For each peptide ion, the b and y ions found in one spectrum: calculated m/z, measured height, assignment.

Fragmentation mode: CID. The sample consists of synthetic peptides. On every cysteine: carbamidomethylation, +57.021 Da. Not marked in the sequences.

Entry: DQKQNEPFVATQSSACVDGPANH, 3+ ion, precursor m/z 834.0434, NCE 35
mass 1003.450, intensity 1000, label b_18 2+
mass 610.258, intensity 860, label y_6
mass 945.936, intensity 857, label b_17 2+
mass 869.357, intensity 798, label y_8
mass 816.387, intensity 750, label b_15 2+
mass 495.231, intensity 743, label y_5
mass 879.399, intensity 649, label y_17 2+
mass 1114.458, intensity 551, label y_11
mass 1027.426, intensity 521, label y_10
mass 743.332, intensity 507, label b_6
mass 940.394, intensity 495, label y_9
mass 709.326, intensity 478, label y_7
mass 1086.521, intensity 448, label b_9
mass 737.352, intensity 427, label b_13 2+
mass 896.402, intensity 367, label b_16 2+
mass 1173.027, intensity 307, label b_22 2+
mass 693.836, intensity 300, label b_12 2+
mass 438.210, intensity 251, label y_4
mass 1157.559, intensity 249, label b_10
mass 672.286, intensity 211, label y_13 2+
mass 629.807, intensity 211, label b_11 2+
mass 1031.960, intensity 204, label b_19 2+
mass 757.339, intensity 186, label y_15 2+
mass 780.868, intensity 185, label b_14 2+
mass 707.804, intensity 165, label y_14 2+
mass 621.762, intensity 159, label y_12 2+
mass 987.453, intensity 158, label b_8
mass 500.246, intensity 153, label b_4
mass 1080.487, intensity 143, label b_20 2+
mass 543.764, intensity 123, label b_9 2+
mass 1242.517, intensity 119, label y_12
mass 1343.564, intensity 98, label y_13
mass 614.289, intensity 94, label b_5
mass 1414.602, intensity 93, label y_14
mass 943.921, intensity 92, label y_18 2+
mass 1000.942, intensity 89, label y_19 2+
mass 1258.606, intensity 81, label b_11
mass 579.283, intensity 79, label b_10 2+
mass 1064.971, intensity 72, label y_20 2+
mass 470.701, intensity 64, label y_9 2+
mass 557.733, intensity 48, label y_11 2+
mass 1129.019, intensity 45, label y_21 2+
mass 1386.665, intensity 42, label b_12
mass 341.157, intensity 40, label y_3
mass 372.170, intensity 39, label b_6 2+
mass 372.188, intensity 39, label b_3
mass 270.120, intensity 37, label y_2
mass 435.182, intensity 34, label y_8 2+
mass 494.230, intensity 33, label b_8 2+
mass 355.167, intensity 28, label y_7 2+
mass 1631.766, intensity 16, label b_15
mass 1473.697, intensity 14, label b_13
mass 514.217, intensity 11, label y_10 2+
mass 1513.670, intensity 10, label y_15
mass 244.093, intensity 8, label b_2
mass 1560.729, intensity 5, label b_14
mass 305.633, intensity 3, label y_6 2+
mass 1193.048, intensity 1, label y_22 2+
mass 1660.738, intensity 1, label y_16
mass 1791.797, intensity 1, label b_16

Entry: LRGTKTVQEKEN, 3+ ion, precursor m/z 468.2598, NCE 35
mass 556.357, intensity 1000, label b_5
mass 635.859, intensity 647, label b_11 2+
mass 571.338, intensity 468, label b_10 2+
mass 647.299, intensity 375, label y_5
mass 378.740, intensity 286, label b_7 2+
mass 424.211, intensity 286, label y_7 2+
mass 519.241, intensity 263, label y_4
mass 390.198, intensity 243, label y_3
mass 507.291, intensity 221, label b_9 2+
mass 329.206, intensity 215, label b_6 2+
mass 645.344, intensity 176, label y_11 2+
mass 567.293, intensity 168, label y_10 2+
mass 746.368, intensity 140, label y_6
mass 428.262, intensity 93, label b_4
mass 270.192, intensity 86, label b_2
mass 324.153, intensity 85, label y_5 2+
mass 278.682, intensity 70, label b_5 2+
mass 657.404, intensity 67, label b_6
mass 756.473, intensity 54, label b_7
mass 488.259, intensity 46, label y_8 2+
mass 373.688, intensity 45, label y_6 2+
mass 442.769, intensity 44, label b_8 2+
mass 847.416, intensity 36, label y_7
mass 262.103, intensity 35, label y_2
mass 884.531, intensity 35, label b_8
mass 133.061, intensity 33, label y_1
mass 1013.574, intensity 16, label b_9
mass 538.783, intensity 8, label y_9 2+
mass 260.124, intensity 7, label y_4 2+
mass 327.214, intensity 6, label b_3
mass 164.111, intensity 3, label b_3 2+

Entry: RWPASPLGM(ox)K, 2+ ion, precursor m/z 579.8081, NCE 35
mass 561.307, intensity 1000, label y_5
mass 808.446, intensity 573, label b_7
mass 598.310, intensity 555, label b_5
mass 865.468, intensity 457, label b_8
mass 1012.503, intensity 424, label b_9
mass 816.428, intensity 361, label y_8
mass 1002.508, intensity 340, label y_9
mass 343.188, intensity 267, label b_2
mass 511.278, intensity 223, label b_4
mass 351.170, intensity 207, label y_3
mass 433.238, intensity 200, label b_8 2+
mass 506.755, intensity 155, label b_9 2+
mass 294.148, intensity 153, label y_2
mass 648.339, intensity 139, label y_6
mass 464.254, intensity 125, label y_4
mass 440.240, intensity 63, label b_3
mass 719.376, intensity 59, label y_7
mass 348.185, intensity 44, label b_6 2+
mass 695.362, intensity 36, label b_6
mass 404.727, intensity 25, label b_7 2+
mass 360.191, intensity 7, label y_7 2+
mass 281.157, intensity 5, label y_5 2+

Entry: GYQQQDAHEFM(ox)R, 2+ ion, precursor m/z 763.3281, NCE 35
mass 735.324, intensity 1000, label y_5
mass 806.361, intensity 863, label y_6
mass 928.391, intensity 853, label b_8
mass 598.265, intensity 837, label y_4
mass 1057.433, intensity 777, label b_9
mass 921.388, intensity 752, label y_7
mass 469.223, intensity 625, label y_3
mass 1049.447, intensity 525, label y_8
mass 1177.505, intensity 450, label y_9
mass 1204.502, intensity 255, label b_10
mass 653.286, intensity 244, label y_10 2+
mass 349.151, intensity 198, label b_3
mass 1351.537, intensity 178, label b_11
mass 720.295, intensity 178, label b_6
mass 589.256, intensity 147, label y_9 2+
mass 477.209, intensity 132, label b_4
mass 605.268, intensity 125, label b_5
mass 791.332, intensity 122, label b_7
mass 734.817, intensity 95, label y_11 2+
mass 322.154, intensity 80, label y_2
mass 676.272, intensity 32, label b_11 2+
mass 1305.564, intensity 25, label y_10
mass 221.092, intensity 25, label b_2
mass 461.198, intensity 12, label y_7 2+
mass 525.227, intensity 11, label y_8 2+
mass 464.699, intensity 6, label b_8 2+
mass 529.220, intensity 3, label b_9 2+

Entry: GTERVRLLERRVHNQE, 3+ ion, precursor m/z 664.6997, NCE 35
mass 647.355, intensity 1000, label y_10 2+
mass 469.749, intensity 622, label y_7 2+
mass 527.804, intensity 429, label b_9 2+
mass 605.854, intensity 313, label b_10 2+
mass 590.813, intensity 285, label y_9 2+
mass 543.289, intensity 270, label b_5
mass 626.289, intensity 221, label y_5
mass 938.492, intensity 160, label y_7
mass 463.283, intensity 138, label b_8 2+
mass 782.390, intensity 136, label y_6
mass 1054.600, intensity 115, label b_9
mass 774.940, intensity 104, label y_12 2+
mass 527.221, intensity 86, label y_4
mass 925.558, intensity 85, label b_8
mass 733.439, intensity 84, label b_12 2+
mass 406.741, intensity 70, label b_7 2+
mass 725.405, intensity 62, label y_11 2+
mass 683.905, intensity 61, label b_11 2+
mass 534.271, intensity 51, label y_8 2+
mass 350.198, intensity 50, label b_6 2+
mass 444.220, intensity 49, label b_4
mass 390.162, intensity 40, label y_3
mass 699.390, intensity 35, label b_6
mass 1067.534, intensity 28, label y_8
mass 812.474, intensity 28, label b_7
mass 1180.618, intensity 20, label y_9
mass 272.148, intensity 19, label b_5 2+
mass 276.119, intensity 18, label y_2
mass 288.119, intensity 12, label b_3
mass 917.511, intensity 9, label y_14 2+
mass 264.114, intensity 6, label y_4 2+
mass 1293.702, intensity 5, label y_10
mass 1210.702, intensity 4, label b_10

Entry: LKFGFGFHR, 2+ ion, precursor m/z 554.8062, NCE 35
mass 867.426, intensity 1000, label y_7
mass 720.358, intensity 312, label y_6
mass 498.264, intensity 260, label y_8 2+
mass 242.186, intensity 177, label b_2
mass 389.255, intensity 128, label b_3
mass 516.268, intensity 126, label y_4
mass 934.493, intensity 110, label b_8
mass 434.217, intensity 110, label y_7 2+
mass 663.336, intensity 91, label y_5
mass 459.246, intensity 67, label y_3
mass 297.176, intensity 60, label b_5 2+
mass 175.119, intensity 49, label y_1
mass 593.345, intensity 46, label b_5
mass 797.434, intensity 29, label b_7
mass 312.178, intensity 27, label y_2
mass 446.276, intensity 16, label b_4
mass 650.366, intensity 15, label b_6
mass 332.172, intensity 8, label y_5 2+
mass 258.638, intensity 8, label y_4 2+
mass 399.221, intensity 7, label b_7 2+
mass 995.521, intensity 5, label y_8
mass 223.642, intensity 4, label b_4 2+
mass 360.682, intensity 2, label y_6 2+

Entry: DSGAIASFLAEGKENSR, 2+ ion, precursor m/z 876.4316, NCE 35
mass 818.918, intensity 1000, label y_16 2+
mass 890.433, intensity 873, label y_8
mass 690.353, intensity 842, label y_6
mass 819.396, intensity 805, label y_7
mass 1237.617, intensity 735, label y_11
mass 1003.517, intensity 732, label y_9
mass 1308.654, intensity 637, label y_12
mass 1150.585, intensity 549, label y_10
mass 862.430, intensity 472, label b_9
mass 746.891, intensity 425, label y_14 2+
mass 654.831, intensity 365, label y_12 2+
mass 711.373, intensity 329, label y_13 2+
mass 775.402, intensity 249, label y_15 2+
mass 505.237, intensity 245, label y_4
mass 749.346, intensity 240, label b_8
mass 633.331, intensity 195, label y_5
mass 1062.510, intensity 177, label b_11
mass 619.312, intensity 177, label y_11 2+
mass 331.125, intensity 171, label b_4
mass 933.468, intensity 168, label b_10
mass 789.376, intensity 151, label b_16 2+
mass 1376.669, intensity 125, label b_14
mass 515.246, intensity 123, label b_6
mass 444.209, intensity 107, label b_5
mass 376.194, intensity 104, label y_3
mass 1119.532, intensity 103, label b_12
mass 1421.738, intensity 98, label y_13
mass 624.317, intensity 92, label b_13 2+
mass 602.278, intensity 78, label b_7
mass 1577.744, intensity 78, label b_16
mass 1247.627, intensity 68, label b_13
mass 575.796, intensity 59, label y_10 2+
mass 1490.712, intensity 56, label b_15
mass 260.088, intensity 44, label b_3
mass 502.262, intensity 42, label y_9 2+
mass 1492.775, intensity 32, label y_14
mass 262.151, intensity 30, label y_2
mass 1549.797, intensity 22, label y_15

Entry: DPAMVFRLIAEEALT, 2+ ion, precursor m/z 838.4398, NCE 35
mass 722.369, intensity 1000, label b_13 2+
mass 778.911, intensity 902, label b_14 2+
mass 1043.571, intensity 273, label b_9
mass 686.850, intensity 239, label b_12 2+
mass 1243.650, intensity 163, label b_11
mass 1114.608, intensity 90, label b_10
mass 633.309, intensity 89, label y_6
mass 622.329, intensity 87, label b_11 2+
mass 746.393, intensity 82, label y_7
mass 1372.693, intensity 79, label b_12
mass 514.233, intensity 72, label b_5
mass 562.272, intensity 65, label y_5
mass 1443.730, intensity 56, label b_13
mass 433.229, intensity 46, label y_4
mass 415.165, intensity 45, label b_4
mass 661.301, intensity 39, label b_6
mass 304.187, intensity 38, label y_3
mass 1015.578, intensity 31, label y_9
mass 631.361, intensity 25, label y_11 2+
mass 930.487, intensity 23, label b_8
mass 522.289, intensity 22, label b_9 2+
mass 1162.647, intensity 13, label y_10
mass 508.293, intensity 9, label y_9 2+
mass 409.205, intensity 8, label b_7 2+
mass 1261.715, intensity 8, label y_11
mass 581.827, intensity 5, label y_10 2+
mass 1463.793, intensity 4, label y_13
mass 859.477, intensity 4, label y_8

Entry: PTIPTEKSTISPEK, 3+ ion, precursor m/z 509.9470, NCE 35
mass 608.825, intensity 1000, label y_11 2+
mass 665.367, intensity 494, label y_12 2+
mass 715.891, intensity 307, label y_13 2+
mass 761.404, intensity 178, label y_7
mass 460.240, intensity 111, label y_4
mass 573.324, intensity 85, label y_5
mass 674.372, intensity 84, label y_6
mass 639.335, intensity 83, label b_6
mass 373.208, intensity 79, label y_3
mass 199.108, intensity 74, label b_2
mass 312.192, intensity 65, label b_3
mass 445.253, intensity 60, label y_8 2+
mass 767.430, intensity 36, label b_7
mass 560.298, intensity 32, label y_10 2+
mass 691.364, intensity 32, label b_13 2+
mass 427.735, intensity 31, label b_8 2+
mass 381.206, intensity 17, label y_7 2+
mass 478.258, intensity 16, label b_9 2+
mass 889.499, intensity 16, label y_8
mass 409.245, intensity 15, label b_4
mass 626.843, intensity 13, label b_12 2+
mass 1216.642, intensity 10, label y_11
mass 187.108, intensity 9, label y_3 2+
mass 384.219, intensity 9, label b_7 2+
mass 534.800, intensity 9, label b_10 2+
mass 147.113, intensity 7, label y_1
mass 276.155, intensity 7, label y_2
mass 1018.542, intensity 6, label y_9
mass 1119.589, intensity 6, label y_10
mass 1068.594, intensity 5, label b_10
mass 230.624, intensity 4, label y_4 2+
mass 854.462, intensity 4, label b_8
mass 1155.626, intensity 4, label b_11
mass 287.166, intensity 3, label y_5 2+
mass 955.509, intensity 2, label b_9

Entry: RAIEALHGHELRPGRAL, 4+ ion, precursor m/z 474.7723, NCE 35
mass 391.753, intensity 1000, label y_7 2+
mass 553.315, intensity 514, label y_10 2+
mass 414.899, intensity 456, label y_11 3+
mass 621.844, intensity 431, label y_11 2+
mass 557.791, intensity 391, label b_10 2+
mass 654.393, intensity 335, label b_6
mass 456.275, intensity 285, label y_8 2+
mass 541.309, intensity 229, label b_5
mass 524.804, intensity 177, label y_9 2+
mass 396.230, intensity 125, label b_7 2+
mass 461.925, intensity 122, label b_12 3+
mass 335.211, intensity 109, label y_6 2+
mass 513.283, intensity 99, label b_14 3+
mass 513.314, intensity 99, label y_5
mass 493.270, intensity 97, label b_9 2+
mass 588.996, intensity 80, label b_16 3+
mass 424.741, intensity 72, label b_8 2+
mass 614.333, intensity 40, label b_11 2+
mass 565.317, intensity 38, label b_15 3+
mass 470.272, intensity 33, label b_4
mass 369.212, intensity 33, label y_10 3+
mass 580.660, intensity 33, label y_16 3+
mass 341.230, intensity 31, label b_3
mass 678.386, intensity 27, label y_12 2+
mass 791.452, intensity 27, label b_7
mass 556.981, intensity 25, label y_15 3+
mass 848.474, intensity 24, label b_8
mass 494.276, intensity 17, label b_13 3+
mass 350.205, intensity 13, label y_9 3+
mass 834.968, intensity 13, label y_15 2+
mass 257.161, intensity 11, label y_5 2+
mass 778.426, intensity 10, label y_14 2+
mass 519.287, intensity 9, label y_14 3+
mass 271.158, intensity 8, label b_5 2+
mass 669.415, intensity 8, label y_6
mass 769.421, intensity 7, label b_14 2+
mass 870.487, intensity 7, label y_16 2+
mass 228.146, intensity 6, label b_2
mass 304.519, intensity 6, label y_8 3+
mass 203.139, intensity 6, label y_2
mass 372.197, intensity 6, label b_10 3+
mass 782.500, intensity 5, label y_7
mass 261.505, intensity 4, label y_7 3+
mass 171.118, intensity 3, label b_3 2+
mass 692.384, intensity 3, label b_12 2+
mass 235.640, intensity 3, label b_4 2+
mass 985.533, intensity 1, label b_9
mass 180.124, intensity 1, label y_3 2+
mass 329.182, intensity 1, label b_9 3+
mass 1048.601, intensity 1, label y_9
mass 882.990, intensity 1, label b_16 2+
mass 1242.681, intensity 1, label y_11
mass 223.810, intensity 1, label y_6 3+
mass 911.542, intensity 1, label y_8

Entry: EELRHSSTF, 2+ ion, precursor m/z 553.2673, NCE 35
mass 470.728, intensity 1000, label b_8 2+
mass 424.225, intensity 437, label y_7 2+
mass 665.337, intensity 394, label b_5
mass 734.358, intensity 385, label y_6
mass 267.134, intensity 350, label y_2
mass 752.369, intensity 338, label b_6
mass 528.278, intensity 280, label b_4
mass 839.401, intensity 278, label b_7
mass 420.204, intensity 277, label b_7 2+
mass 847.442, intensity 221, label y_7
mass 367.683, intensity 203, label y_6 2+
mass 578.257, intensity 203, label y_5
mass 376.688, intensity 188, label b_6 2+
mass 354.166, intensity 147, label y_3
mass 488.746, intensity 137, label y_8 2+
mass 259.092, intensity 98, label b_2
mass 166.086, intensity 76, label y_1
mass 333.172, intensity 53, label b_5 2+
mass 441.198, intensity 53, label y_4
mass 940.448, intensity 42, label b_8
mass 372.177, intensity 23, label b_3
mass 976.485, intensity 5, label y_8
mass 264.642, intensity 1, label b_4 2+

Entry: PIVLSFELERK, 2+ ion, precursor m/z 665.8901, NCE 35
mass 908.484, intensity 1000, label y_7
mass 560.822, intensity 899, label y_9 2+
mass 1021.568, intensity 705, label y_8
mass 657.397, intensity 683, label b_6
mass 1120.636, intensity 567, label y_9
mass 310.213, intensity 463, label b_3
mass 821.452, intensity 443, label y_6
mass 211.144, intensity 280, label b_2
mass 592.837, intensity 272, label b_10 2+
mass 545.341, intensity 241, label y_4
mass 617.364, intensity 208, label y_10 2+
mass 303.214, intensity 192, label y_2
mass 423.297, intensity 175, label b_4
mass 1028.566, intensity 173, label b_9
mass 674.383, intensity 169, label y_5
mass 1184.667, intensity 143, label b_10
mass 786.440, intensity 110, label b_7
mass 510.329, intensity 101, label b_5
mass 432.257, intensity 97, label y_3
mass 511.287, intensity 66, label y_8 2+
mass 899.524, intensity 44, label b_8
mass 454.745, intensity 42, label y_7 2+
mass 411.229, intensity 34, label y_6 2+
mass 1233.720, intensity 24, label y_10